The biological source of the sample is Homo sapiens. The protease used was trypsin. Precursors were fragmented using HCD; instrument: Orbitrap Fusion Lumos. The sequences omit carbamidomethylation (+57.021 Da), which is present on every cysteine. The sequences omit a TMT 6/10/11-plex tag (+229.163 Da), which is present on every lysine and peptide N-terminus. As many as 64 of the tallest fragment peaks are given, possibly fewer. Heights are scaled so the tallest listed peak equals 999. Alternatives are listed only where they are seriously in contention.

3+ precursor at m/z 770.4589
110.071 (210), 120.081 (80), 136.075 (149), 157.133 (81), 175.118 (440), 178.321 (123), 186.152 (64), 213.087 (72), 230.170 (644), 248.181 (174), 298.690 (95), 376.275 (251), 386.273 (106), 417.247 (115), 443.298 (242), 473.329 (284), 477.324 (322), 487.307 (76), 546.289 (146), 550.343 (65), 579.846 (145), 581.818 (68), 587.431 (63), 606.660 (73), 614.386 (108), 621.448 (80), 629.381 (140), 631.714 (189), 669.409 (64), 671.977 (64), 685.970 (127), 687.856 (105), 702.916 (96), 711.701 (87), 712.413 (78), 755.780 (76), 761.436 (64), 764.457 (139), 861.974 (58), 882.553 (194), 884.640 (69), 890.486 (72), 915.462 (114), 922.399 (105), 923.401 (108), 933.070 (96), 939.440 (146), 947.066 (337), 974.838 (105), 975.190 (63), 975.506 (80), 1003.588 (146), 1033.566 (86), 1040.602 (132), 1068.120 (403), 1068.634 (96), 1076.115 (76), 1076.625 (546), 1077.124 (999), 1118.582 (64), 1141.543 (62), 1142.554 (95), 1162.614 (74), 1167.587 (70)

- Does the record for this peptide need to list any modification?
  None to report.

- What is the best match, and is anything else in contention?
  KALIKEYTEEIER
Probability correct: 0.99

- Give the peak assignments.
  y1 at 175.118; y3 at 417.247; y4 at 546.289; y7 at 939.440; y12²⁺ at 861.974; b1 at 587.431; b3²⁺ at 386.273; b4 at 884.640; b5²⁺ at 621.448; b6²⁺ at 685.970; b9²⁺ at 882.553; b10²⁺ at 947.066; b12²⁺ at 1068.120; y7-NH3 at 922.399; prec-H2O³⁺ at 764.457; Y immonium at 136.075; tag ion at 230.170; y7-NH3 M+1 at 923.401